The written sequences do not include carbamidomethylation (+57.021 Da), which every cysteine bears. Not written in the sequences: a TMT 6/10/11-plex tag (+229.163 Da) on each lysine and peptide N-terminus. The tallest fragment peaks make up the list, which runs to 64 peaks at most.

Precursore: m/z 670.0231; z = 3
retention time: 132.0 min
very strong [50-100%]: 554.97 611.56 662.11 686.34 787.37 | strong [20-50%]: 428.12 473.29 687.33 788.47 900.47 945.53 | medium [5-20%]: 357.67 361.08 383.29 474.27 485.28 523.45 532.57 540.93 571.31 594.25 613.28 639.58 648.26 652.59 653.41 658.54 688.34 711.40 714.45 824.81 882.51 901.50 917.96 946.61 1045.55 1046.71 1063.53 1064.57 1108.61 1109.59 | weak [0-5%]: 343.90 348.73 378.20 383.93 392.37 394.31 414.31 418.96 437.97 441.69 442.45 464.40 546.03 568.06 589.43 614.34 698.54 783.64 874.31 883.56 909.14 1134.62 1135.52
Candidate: ALAQTCAYLTPDLWR
How sure: firm, 99%
Mods: only the fixed ones
Elemental formula: C88[13C]4H143N22[15N]O25S
Theoretical neutral mass: 2007.0451 Da
Mass error: +1.2 ppm
Matched intensity: 76%
From protein: Small ribosomal subunit protein uS5 (PAPYR_3438, A0ABQ9YN29)
Taxon: Paratrimastix pyriformis
What each peak is: {"361.08": "y2", "414.31": "b2", "473.29": "b7^2", "485.28": "b3", "523.45": "y8-H2O^2", "532.57": "y8^2", "554.97": "b8^2", "571.31": "y4-H2O", "589.43": "y4", "611.56": "b9^2", "613.28": "b4", "614.34": "b4 isotope", "648.26": "y10^2", "662.11": "b10^2", "686.34": "y5", "687.33": "y5 isotope", "698.54": "y11^2", "714.45": "b5", "787.37": "y6", "788.47": "y6 isotope", "882.51": "y7-H2O", "883.56": "y7-H2O isotope", "900.47": "y7", "901.50": "y7 isotope", "945.53": "b7", "946.61": "b7 isotope", "1045.55": "y8-H2O", "1063.53": "y8", "1064.57": "y8 isotope", "1108.61": "b8", "1109.59": "b8 isotope", "1134.62": "y9"}

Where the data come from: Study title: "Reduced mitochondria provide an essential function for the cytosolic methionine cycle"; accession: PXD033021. Organism(s): Paratrimastix pyriformis. Experimental condition: material: cells; tmt channels: differential centrifugation subcellular fractions (LOPIT). The peptides come from proteins digested with trypsin. Fragmentation was carried out by CID, with Orbitrap Fusion as the instrument. Fragment m/z values are accurate only to about 0.5.